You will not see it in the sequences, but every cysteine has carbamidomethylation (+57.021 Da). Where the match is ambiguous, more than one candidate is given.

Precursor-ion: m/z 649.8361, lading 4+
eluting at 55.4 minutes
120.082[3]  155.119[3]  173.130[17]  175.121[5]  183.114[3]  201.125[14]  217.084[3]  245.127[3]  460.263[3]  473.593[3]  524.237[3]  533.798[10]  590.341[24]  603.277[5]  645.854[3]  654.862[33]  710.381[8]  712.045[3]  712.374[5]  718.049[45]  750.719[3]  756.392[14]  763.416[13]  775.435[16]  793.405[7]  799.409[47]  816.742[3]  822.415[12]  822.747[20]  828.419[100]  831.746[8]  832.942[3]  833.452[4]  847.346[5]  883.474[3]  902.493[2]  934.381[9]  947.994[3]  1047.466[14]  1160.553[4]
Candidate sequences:
1. LSEDTRETDLQELFRPFGSISR [almost certain, 99%]
Modified residues: none; Error: +8.6 ppm; Intensity explained: 82%; Cleavages seen: 15 of 21; Protein: Eukaryotic translation initiation factor 3 subunit G (EIF3G, O75821); Protein's organism: Homo sapiens
Fragment assignments: imm(F) = 120.08; a2 = 173.13; y1 = 175.12; b2-H2O = 183.11; b2 = 201.13; int(SE) = 217.08; y2-NH3 = 245.13; y8 2+ = 460.26; b9 2+ = 524.24; y9 2+ = 533.80; y10 2+ = 590.34; y11-H2O 2+ = 645.85; y11 2+ = 654.86; y12-NH3 2+ = 710.38; y18 3+ = 718.05; y19 3+ = 756.39; y7 = 763.42; y13 2+ = 775.44; y20 3+ = 799.41; y21 3+ = 828.42; y14 2+ = 832.94; y15 2+ = 883.47; y8-NH3 = 902.49; y16 2+ = 947.99; b9 = 1047.47; b10 = 1160.55

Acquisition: The sample comes from Homo sapiens. MS2 fragmentation method: HCD.